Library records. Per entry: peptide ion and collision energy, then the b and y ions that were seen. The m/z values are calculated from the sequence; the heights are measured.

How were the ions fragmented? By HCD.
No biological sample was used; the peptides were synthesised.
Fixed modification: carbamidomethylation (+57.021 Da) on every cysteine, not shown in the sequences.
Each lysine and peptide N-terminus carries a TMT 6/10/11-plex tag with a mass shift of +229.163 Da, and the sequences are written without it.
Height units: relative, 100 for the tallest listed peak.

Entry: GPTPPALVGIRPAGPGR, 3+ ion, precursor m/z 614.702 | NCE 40
  m/z:175.119 | y:49 | annotation:y1
  m/z:229.130 | y:3 | annotation:y5++
  m/z:287.192 | y:41 | annotation:b1
  m/z:329.193 | y:6 | annotation:y3
  m/z:355.706 | y:3 | annotation:y7++
  m/z:384.244 | y:4 | annotation:b2
  m/z:386.215 | y:10 | annotation:y4
  m/z:440.759 | y:5 | annotation:y9++
  m/z:485.292 | y:96 | annotation:b3
  m/z:490.293 | y:6 | annotation:y10++
  m/z:546.835 | y:5 | annotation:y11++
  m/z:554.305 | y:80 | annotation:y6
  m/z:582.345 | y:5 | annotation:b4
  m/z:630.880 | y:20 | annotation:y13++
  m/z:644.901 | y:10 | annotation:b11++
  m/z:679.398 | y:100 | annotation:b5
  m/z:710.406 | y:2 | annotation:y7
  m/z:729.931 | y:7 | annotation:y15++
  m/z:750.435 | y:74 | annotation:b6
  m/z:757.456 | y:10 | annotation:b14++
  m/z:778.457 | y:28 | annotation:y16++
  m/z:823.490 | y:9 | annotation:y8
  m/z:834.493 | y:19 | annotation:b16++
  m/z:880.511 | y:7 | annotation:y9
  m/z:979.580 | y:4 | annotation:y10
  m/z:1019.609 | y:11 | annotation:b9
  m/z:1132.693 | y:2 | annotation:b10
  m/z:1260.754 | y:8 | annotation:y13
  m/z:1357.806 | y:10 | annotation:y14
  m/z:1458.854 | y:2 | annotation:y15

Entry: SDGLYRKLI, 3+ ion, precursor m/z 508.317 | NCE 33
  m/z:132.102 | y:4 | annotation:y1
  m/z:245.186 | y:5 | annotation:y2
  m/z:317.202 | y:2 | annotation:b1
  m/z:432.229 | y:54 | annotation:b2
  m/z:461.253 | y:8 | annotation:b6++
  m/z:489.251 | y:12 | annotation:b3
  m/z:546.361 | y:100 | annotation:y7++
  m/z:602.335 | y:22 | annotation:b4
  m/z:602.444 | y:11 | annotation:y3
  m/z:603.874 | y:6 | annotation:y8++
  m/z:765.398 | y:3 | annotation:b5

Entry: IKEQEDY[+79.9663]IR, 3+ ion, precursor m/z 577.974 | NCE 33
  m/z:175.119 | y:51 | annotation:y1
  m/z:288.203 | y:3 | annotation:y2
  m/z:343.254 | y:9 | annotation:b1
  m/z:350.760 | y:28 | annotation:b2++
  m/z:415.281 | y:34 | annotation:b3++
  m/z:479.310 | y:15 | annotation:b4++
  m/z:531.233 | y:33 | annotation:y3
  m/z:543.832 | y:19 | annotation:b5++
  m/z:601.345 | y:100 | annotation:b6++
  m/z:646.260 | y:7 | annotation:y4
  m/z:695.334 | y:18 | annotation:y8++
  m/z:722.860 | y:48 | annotation:b7++
  m/z:775.302 | y:5 | annotation:y5
  m/z:779.402 | y:42 | annotation:b8++

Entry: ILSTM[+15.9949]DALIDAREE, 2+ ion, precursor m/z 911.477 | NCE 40
  m/z:277.103 | y:2 | annotation:y2
  m/z:343.254 | y:45 | annotation:b1
  m/z:433.204 | y:5 | annotation:y3
  m/z:456.338 | y:25 | annotation:b2
  m/z:504.241 | y:100 | annotation:y4
  m/z:543.370 | y:12 | annotation:b3
  m/z:619.268 | y:5 | annotation:y5
  m/z:644.418 | y:6 | annotation:b4
  m/z:732.352 | y:1 | annotation:y6
  m/z:845.436 | y:2 | annotation:y7
  m/z:906.480 | y:2 | annotation:b6
  m/z:916.473 | y:25 | annotation:y8
  m/z:977.518 | y:2 | annotation:b7
  m/z:1031.500 | y:3 | annotation:y9